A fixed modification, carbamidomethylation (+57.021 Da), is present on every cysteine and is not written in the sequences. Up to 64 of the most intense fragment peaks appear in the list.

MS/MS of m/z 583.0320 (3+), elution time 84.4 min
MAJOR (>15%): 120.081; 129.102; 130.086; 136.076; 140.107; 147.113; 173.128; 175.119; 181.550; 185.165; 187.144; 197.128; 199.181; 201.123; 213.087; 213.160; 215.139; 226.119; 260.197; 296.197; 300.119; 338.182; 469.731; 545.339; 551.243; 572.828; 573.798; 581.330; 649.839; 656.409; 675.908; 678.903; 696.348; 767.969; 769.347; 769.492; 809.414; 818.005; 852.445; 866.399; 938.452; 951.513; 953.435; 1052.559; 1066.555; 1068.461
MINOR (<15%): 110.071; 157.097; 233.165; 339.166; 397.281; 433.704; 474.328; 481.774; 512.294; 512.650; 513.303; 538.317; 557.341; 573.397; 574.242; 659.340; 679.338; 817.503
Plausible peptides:
#1 IVK(+56.03)ANKLDHVVTIIK | fairly high, 90%
PTMs: propionylation on K3
Calculated monoisotopic mass: 1746.0767 Da
Share of listed intensity explained: 31%
Protein: Protein arginine N-methyltransferase 1 (PRMT1, Q99873)
Residues: 129-143
Taxon: Homo sapiens
Observed mass: 1746.074 Da
Order not fixed by the main ion series: A4-H9
Peak annotations:
  147.113 y1 +K
  260.197 y2 +I
  187.144 y3++ +I
  474.328 y4 +T
  573.397 y5 +V
  675.908 y12++
  767.969 y13++ +K(+56.03)
  817.503 y14++ +V
  545.339 y14+++
  213.160 b2 +IV
  397.281 b3 +K(+56.03)
  538.317 b9++
  129.102 y1-H2O
  130.086 y1-NH3
  678.903 b12-H2O++
  185.165 a2
  110.071 imm H
  818.005 y14++ isotope

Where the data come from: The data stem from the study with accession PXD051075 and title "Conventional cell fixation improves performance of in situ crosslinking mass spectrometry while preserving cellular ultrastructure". Species in the dataset: Escherichia coli and Homo sapiens. Recorded for this sample: strain: A549; material: cells; treatment: 4% formaldehyde fixation; dose: 1 mM labeling reagent; time: 30 min labeling; medium: Ham's F-12K with 10% FBS. Protease: trypsin. Tandem mass spectra were obtained on Orbitrap Eclipse by means of HCD fragmentation.